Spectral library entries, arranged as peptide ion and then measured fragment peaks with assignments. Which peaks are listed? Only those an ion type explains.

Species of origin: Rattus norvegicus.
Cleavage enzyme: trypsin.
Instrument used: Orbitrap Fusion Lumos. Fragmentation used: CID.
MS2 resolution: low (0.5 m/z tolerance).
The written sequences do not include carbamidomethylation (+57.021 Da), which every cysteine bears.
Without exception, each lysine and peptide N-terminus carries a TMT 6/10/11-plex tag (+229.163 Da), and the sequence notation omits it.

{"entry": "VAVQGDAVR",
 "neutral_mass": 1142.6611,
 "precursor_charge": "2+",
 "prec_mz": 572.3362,
 "mzs": [175.14, 257.11, 301.25, 328.15, 329.22, 345.20, 400.27, 471.30, 499.34, 517.24, 563.50, 627.39, 645.34, 684.37, 727.33, 744.46, 798.43, 799.38, 815.37, 816.26, 870.47, 871.38, 969.55, 970.52],
 "intensities": [9, 3, 12, 2, 15, 68, 15, 4, 19, 6, 23, 9, 8, 3, 2, 11, 2, 100, 38, 3, 23, 2, 20, 1],
 "label": ["y1", "y2-NH3", "a1", "y3-NH3", "b1", "y3", "b2", "a3", "b3", "y5", "p-H2O(2+)", "b4", "y6", "b5", "y7-NH3", "y7", "y8-NH3", "b6", "y8", "y8+i", "b7", "b7+i", "b8", "b8+i"]}
ID confidence: almost certain

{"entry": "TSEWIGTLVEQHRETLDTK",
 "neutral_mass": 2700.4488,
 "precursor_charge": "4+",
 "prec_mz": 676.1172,
 "mzs": [376.28, 477.32, 478.28, 546.46, 566.93, 592.36, 593.37, 615.02, 733.32, 734.31, 742.58, 743.56, 784.07, 792.91, 806.53, 846.46, 847.53, 849.68, 900.24, 903.42, 904.55, 928.71, 986.48, 987.51, 1004.53, 1005.43, 1117.58, 1118.53],
 "intensities": [6, 41, 6, 17, 11, 24, 4, 30, 51, 25, 60, 100, 10, 71, 10, 20, 6, 42, 17, 11, 5, 93, 17, 8, 13, 5, 6, 6],
 "label": ["y1", "y2", "y2+i", "y7(2+)", "y12(3+)", "y3", "y3+i", "y8(2+)", "b4", "b4+i", "b17(3+)", "y10(2+)", "y11-H2O(2+)", "y11(2+)", "y5", "b5", "b5+i", "y12(2+)", "y13(2+)", "b6", "b6+i", "y14(2+)", "b7-H2O", "b7-H2O+i", "b7", "b7+i", "b8", "b8+i"]}
ID confidence: almost certain